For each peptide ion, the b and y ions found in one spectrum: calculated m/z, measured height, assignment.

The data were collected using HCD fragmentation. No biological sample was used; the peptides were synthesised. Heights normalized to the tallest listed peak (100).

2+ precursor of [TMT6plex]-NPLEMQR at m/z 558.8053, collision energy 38
175.1190 = 87 <y1>
303.1775 = 4 <y2>
344.2131 = 100 <b1>
387.2024 = 3 <y6^2>
434.2180 = 35 <y3>
441.2659 = 9 <b2>
554.3500 = 27 <b3>
563.2606 = 6 <y4>
676.3447 = 5 <y5>
683.3926 = 72 <b4>
773.3975 = 74 <y6>
814.4330 = 21 <b5>
942.4916 = 12 <b6>

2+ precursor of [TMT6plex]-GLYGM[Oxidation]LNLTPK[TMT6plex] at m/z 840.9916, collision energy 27
400.2757 = 10 <b2>
473.3285 = 100 <y2>
563.3391 = 10 <b3>
574.3762 = 20 <y3>
1208.6547 = 20 <b9>

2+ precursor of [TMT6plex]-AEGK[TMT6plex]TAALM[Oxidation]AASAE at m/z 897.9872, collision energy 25
301.2073 = 6 <b1>
306.1296 = 5 <y3>
430.2499 = 14 <b2>
448.2038 = 7 <y5>
544.3292 = 13 <b7^2>
595.2392 = 5 <y6>
600.8713 = 28 <b8^2>
674.3890 = 36 <b9^2>
709.9075 = 52 <b10^2>
745.4261 = 100 <b11^2>
788.9421 = 89 <b12^2>
824.4606 = 65 <b13^2>
1016.6141 = 9 <b6>
1087.6511 = 10 <b7>
1200.7352 = 10 <b8>
1347.7706 = 7 <b9>

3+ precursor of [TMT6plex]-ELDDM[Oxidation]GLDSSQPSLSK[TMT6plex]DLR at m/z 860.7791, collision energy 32
175.1190 = 9 <y1>
288.2030 = 100 <y2>
359.2128 = 12 <b1>
403.2299 = 2 <y3>
424.2636 = 2 <y5^2>
472.2969 = 6 <b2>
480.8056 = 1 <y6^2>
572.8480 = 20 <y8^2>
587.3238 = 17 <b3>
636.8773 = 4 <y9^2>
680.3933 = 5 <y10^2>
702.3508 = 22 <b4>
723.9093 = 37 <y11^2>
781.4228 = 2 <y12^2>
837.9648 = 1 <y13^2>
847.5199 = 3 <y5>
849.3862 = 5 <b5>
866.4756 = 5 <y14^2>
906.4076 = 6 <b6>
939.9933 = 6 <y15^2>
997.5067 = 3 <y16^2>
1019.4917 = 2 <b7>
1047.6360 = 2 <y7>
1134.5187 = 6 <b8>
1144.6887 = 16 <y8>
1147.0671 = 13 <b17^2>
1203.6091 = 1 <b18^2>
1308.5826 = 1 <b10>
1436.6412 = 1 <b11>

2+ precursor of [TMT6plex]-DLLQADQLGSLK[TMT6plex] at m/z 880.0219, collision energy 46
345.1971 = 100 <b1>
376.2757 = 17 <y1>
458.2812 = 41 <b2>
489.3598 = 5 <y2>
571.3653 = 19 <b3>
576.3918 = 3 <y3>
633.4133 = 6 <y4>
699.4238 = 9 <b4>
746.4974 = 2 <y5>
770.4610 = 2 <b5>
885.4879 = 6 <b6>
1013.5465 = 1 <b7>

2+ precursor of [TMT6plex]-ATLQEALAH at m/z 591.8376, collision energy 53
156.0768 = 100 <y1>
227.1139 = 13 <y2>
301.2073 = 35 <b1>
402.2550 = 74 <b2>
515.3391 = 52 <b3>
643.3976 = 49 <b4>
772.4402 = 23 <b5>
843.4774 = 3 <b6>

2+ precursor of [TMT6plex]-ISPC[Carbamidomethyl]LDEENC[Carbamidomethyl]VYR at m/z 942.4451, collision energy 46
175.1190 = 95 <y1>
338.1823 = 23 <y2>
343.2543 = 100 <b1>
430.2863 = 77 <b2>
437.2507 = 13 <y3>
527.3391 = 2 <b3>
597.2814 = 11 <y4>
687.3697 = 30 <b4>
711.3243 = 24 <y5>
800.4538 = 7 <b5>
840.3669 = 12 <y6>
915.4807 = 23 <b6>
969.4095 = 24 <y7>
1044.5233 = 6 <b7>
1084.4364 = 4 <y8>
1173.5659 = 3 <b8>
1197.5205 = 3 <y9>
1357.5511 = 2 <y10>
1454.6039 = 2 <y11>
1541.6359 = 1 <y12>

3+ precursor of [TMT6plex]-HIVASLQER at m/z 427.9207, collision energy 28
175.1190 = 8 <y1>
184.1182 = 4 <b1^2>
240.6602 = 16 <b2^2>
273.1557 = 3 <y4^2>
290.1944 = 20 <b3^2>
304.1616 = 5 <y2>
316.6718 = 1 <y5^2>
325.7130 = 11 <b4^2>
367.2291 = 100 <b1>
369.2290 = 5 <b5^2>
432.2201 = 23 <y3>
480.3132 = 80 <b2>
545.3042 = 15 <y4>
579.3816 = 10 <b3>
632.3362 = 42 <y5>
650.4187 = 4 <b4>
703.3734 = 82 <y6>
737.4507 = 3 <b5>
802.4418 = 11 <y7>

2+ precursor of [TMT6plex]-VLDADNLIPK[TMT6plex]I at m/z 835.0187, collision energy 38
329.2386 = 21 <b1>
442.3227 = 8 <b2>
489.3598 = 4 <y2>
557.3496 = 47 <b3>
586.4125 = 100 <y3>
628.3867 = 6 <b4>
699.4966 = 8 <y4>
743.4137 = 20 <b5>
769.4713 = 6 <b10^2>
812.5807 = 1 <y5>
857.4566 = 25 <b6>
926.6236 = 3 <y6>
970.5406 = 26 <b7>
1083.6248 = 19 <b8>
1112.6876 = 2 <y8>
1227.7146 = 3 <y9>
1340.7987 = 2 <y10>

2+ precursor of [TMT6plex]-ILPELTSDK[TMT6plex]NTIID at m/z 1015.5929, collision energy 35
343.2543 = 100 <b1>
456.3383 = 85 <b2>
553.3911 = 1 <b3>
682.4337 = 12 <b4>
728.4448 = 4 <b9^2>
785.4662 = 11 <b10^2>
787.9274 = 1 <y12^2>
795.5178 = 6 <b5>
835.9901 = 25 <b11^2>
892.5321 = 19 <b12^2>
896.5654 = 3 <b6>
932.5614 = 19 <y6>
949.0742 = 11 <b13^2>
983.5975 = 1 <b7>
1047.5884 = 3 <y7>
1098.6244 = 10 <b8>
1134.6204 = 5 <y8>
1235.6681 = 4 <y9>
1348.7521 = 4 <y10>
1477.7947 = 1 <y11>
1574.8475 = 16 <y12>
1687.9315 = 4 <y13>

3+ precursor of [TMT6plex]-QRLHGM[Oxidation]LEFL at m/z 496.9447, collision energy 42
120.0811 = 100 <Imm-F>
132.1019 = 19 <y1>
257.6686 = 2 <b2^2>
279.1703 = 11 <y2>
314.2106 = 1 <b3^2>
358.2288 = 2 <b1>
382.7401 = 11 <b4^2>
411.2508 = 50 <b5^2>
484.7685 = 47 <b6^2>
514.3299 = 3 <b2>
541.3105 = 7 <b7^2>
605.8318 = 7 <b8^2>
627.4139 = 2 <b3>
764.4729 = 1 <b4>
821.4943 = 1 <b5>

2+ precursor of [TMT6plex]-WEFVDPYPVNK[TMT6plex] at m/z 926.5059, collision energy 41
376.2757 = 33 <y1>
416.2495 = 46 <b1>
490.3187 = 46 <y2>
545.2921 = 100 <b2>
589.3871 = 8 <y3>
686.4398 = 91 <y4>
692.3605 = 57 <b3>
791.4290 = 19 <b4>
849.5032 = 10 <y5>
906.4559 = 72 <b5>
946.5559 = 30 <y6>
1003.5087 = 3 <b6>
1061.5829 = 2 <y7>
1166.5720 = 4 <b7>

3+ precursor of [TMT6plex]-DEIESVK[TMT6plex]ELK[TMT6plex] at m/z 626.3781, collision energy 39
345.1971 = 100 <b1>
376.2757 = 93 <y1>
474.2397 = 81 <b2>
488.3338 = 27 <y4^2>
489.3598 = 56 <y2>
537.8680 = 12 <y5^2>
581.3840 = 37 <y6^2>
587.3238 = 33 <b3>
618.4024 = 34 <y3>
630.3660 = 18 <b7^2>
645.9053 = 18 <y7^2>
694.8873 = 29 <b8^2>
702.4473 = 19 <y8^2>
716.3664 = 39 <b4>
751.4293 = 13 <b9^2>
766.9686 = 22 <y9^2>
803.3984 = 25 <b5>
902.4669 = 14 <b6>
975.6603 = 7 <y4>
1161.7607 = 4 <y6>
1290.8033 = 2 <y7>
1388.7673 = 2 <b8>